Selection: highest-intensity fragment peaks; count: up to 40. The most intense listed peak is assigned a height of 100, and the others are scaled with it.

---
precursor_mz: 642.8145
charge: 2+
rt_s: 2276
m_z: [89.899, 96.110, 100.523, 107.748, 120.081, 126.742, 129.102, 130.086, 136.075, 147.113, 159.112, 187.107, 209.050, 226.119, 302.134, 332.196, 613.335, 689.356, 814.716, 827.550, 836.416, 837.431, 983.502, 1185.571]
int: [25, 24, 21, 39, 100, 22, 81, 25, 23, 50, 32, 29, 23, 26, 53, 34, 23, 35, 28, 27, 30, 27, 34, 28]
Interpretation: VSDFFNKDANK
Estimated confidence: 99%
Calculated mass: 1283.6146 Da | Precursor error: -0.1 ppm | Intensity explained: 63% | From protein: Endoplasmic reticulum chaperone BIP (ASPBRDRAFT_54786, A0A1L9UND1) | Taxon: Aspergillus brasiliensis | Observed mass: 1283.614 Da
Fragment annotation: 120.081 [F immonium], 129.102 [y1-H2O], 130.086 [y1-NH3], 147.113 [y1], 159.112 [a2], 187.107 [b2], 302.134 [b3], 332.196 [y3], 689.356 [y6], 836.416 [y7], 983.502 [y8], 1185.571 [y10]

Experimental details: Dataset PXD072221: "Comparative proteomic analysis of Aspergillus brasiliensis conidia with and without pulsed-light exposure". This sample is of Aspergillus brasiliensis CBS 101740 origin. The proteins underwent trypsin digestion. MS instrument: Q Exactive HF.